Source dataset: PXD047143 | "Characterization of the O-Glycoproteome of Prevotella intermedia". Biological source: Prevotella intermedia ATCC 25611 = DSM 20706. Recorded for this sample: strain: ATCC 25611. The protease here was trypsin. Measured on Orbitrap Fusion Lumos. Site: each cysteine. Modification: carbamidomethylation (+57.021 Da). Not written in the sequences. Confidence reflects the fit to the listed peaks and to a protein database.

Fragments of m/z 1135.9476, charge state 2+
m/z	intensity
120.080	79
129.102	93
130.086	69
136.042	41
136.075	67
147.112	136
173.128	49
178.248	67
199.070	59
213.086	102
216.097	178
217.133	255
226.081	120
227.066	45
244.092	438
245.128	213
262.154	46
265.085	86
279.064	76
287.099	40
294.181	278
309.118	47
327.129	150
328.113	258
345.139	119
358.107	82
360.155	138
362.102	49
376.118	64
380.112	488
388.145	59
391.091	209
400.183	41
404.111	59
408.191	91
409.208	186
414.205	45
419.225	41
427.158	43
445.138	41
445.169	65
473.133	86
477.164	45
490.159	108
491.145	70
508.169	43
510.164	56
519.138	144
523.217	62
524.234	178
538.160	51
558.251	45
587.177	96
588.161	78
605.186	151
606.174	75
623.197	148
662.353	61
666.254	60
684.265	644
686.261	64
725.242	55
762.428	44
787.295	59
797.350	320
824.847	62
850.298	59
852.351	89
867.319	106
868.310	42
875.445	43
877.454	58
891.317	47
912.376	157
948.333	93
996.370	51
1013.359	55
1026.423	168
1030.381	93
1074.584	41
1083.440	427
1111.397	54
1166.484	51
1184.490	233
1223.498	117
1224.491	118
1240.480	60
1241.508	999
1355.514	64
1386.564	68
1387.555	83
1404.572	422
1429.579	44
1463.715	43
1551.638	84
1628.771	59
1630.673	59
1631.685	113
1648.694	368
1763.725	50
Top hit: NETM(diox)DPFYGTGNDICDDFK, probability 0.90
Mods: dioxidation on M4; Molecular formula: C95H135N23O38S2; Precursor error: +1.2 ppm; Bonds covered: 17 of 18; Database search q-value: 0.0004
Peak identities: 1241.508: y11, 684.265: y5, 380.112: internal TM(diox)D, 244.092: b2, 1083.440: y9, 1404.572: y12, 1648.694: y14, 797.350: y6, 294.181: y2, 328.113: b3-NH3, 217.133: internal PF-CO, 1184.490: y10, 245.128: internal PF, 391.091: internal CDD, 409.208: y3, 524.234: y4, 216.097: a2, 1026.423: y8, 912.376: y7, 605.186: b5-H2O, 327.129: b3-H2O, 623.197: b5, 360.155: internal DPF, 147.112: y1, 226.081: b2-H2O, 345.139: b3, 1224.491: y11-NH3, 1223.498: y11-H2O, 1631.685: y14-H2O isotope, 490.159: b4-H2O, 867.319: b7, 213.086: internal DP, 129.102: y1-H2O, 1030.381: b8, 408.191: internal PFY, 265.085: internal TM(diox), 1551.638: y13, 1387.555: y12-NH3, 120.080: imm F, 279.064: internal M(diox)D, 606.174: b5-NH3, 491.145: b4-NH3, 130.086: y1-NH3, 1386.564: y12-H2O, 136.075: imm Y, 376.118: internal M(diox)DP, 523.217: internal DPFY, 824.847: y14 2+, 666.254: y5-H2O, 850.298: b7-NH3, 1630.673: y14-H2O, 388.145: internal TGND, 1013.359: b8-NH3, 1166.484: y10-H2O, 538.160: internal CDDF, 1763.725: y15, 362.102: internal TM(diox)D-H2O, 227.066: b2-NH3, 477.164: internal TM(diox)DP, 508.169: b4, 400.183: internal GNDI, 287.099: internal GND